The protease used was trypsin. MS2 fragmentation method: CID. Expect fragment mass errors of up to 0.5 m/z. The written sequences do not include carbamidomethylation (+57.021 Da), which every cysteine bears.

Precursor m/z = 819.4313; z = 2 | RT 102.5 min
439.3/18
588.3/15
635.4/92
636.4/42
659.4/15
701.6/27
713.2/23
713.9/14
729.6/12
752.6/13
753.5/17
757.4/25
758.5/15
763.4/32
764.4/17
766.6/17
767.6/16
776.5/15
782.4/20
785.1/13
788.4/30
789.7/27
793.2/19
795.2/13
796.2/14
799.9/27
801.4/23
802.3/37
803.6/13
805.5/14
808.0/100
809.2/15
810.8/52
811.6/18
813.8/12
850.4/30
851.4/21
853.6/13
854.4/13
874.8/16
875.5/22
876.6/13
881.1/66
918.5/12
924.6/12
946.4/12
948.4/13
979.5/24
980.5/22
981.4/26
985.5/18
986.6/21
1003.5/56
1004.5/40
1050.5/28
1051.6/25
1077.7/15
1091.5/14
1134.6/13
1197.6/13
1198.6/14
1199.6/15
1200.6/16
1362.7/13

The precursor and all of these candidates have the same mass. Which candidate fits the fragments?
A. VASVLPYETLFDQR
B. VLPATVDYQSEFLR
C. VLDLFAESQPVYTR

VLDLFAESQPVYTR, option C. Matched fragment ions of the b and y series: 0 for A, 1 for B and 15 for C.

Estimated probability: 99%
Fragment annotation: 439.3 y3 +YTR; 635.4 y5 +PV; 763.4 y6 +Q; 850.4 y7 +S; 979.5 y8 +E; 1050.5 y9 +A; 1197.6 y10 +F; 588.3 b5; 659.4 b6 +A; 788.4 b7 +E; 875.5 b8 +S; 1003.5 b9 +Q; 1199.6 b11 +PV; 1362.7 b12 +Y; 985.5 b9-H2O; 810.8 parent-H2O(2+); 636.4 y5 13C; 764.4 y6 13C; 851.4 y7 13C; 876.6 b8 13C; 1004.5 b9 13C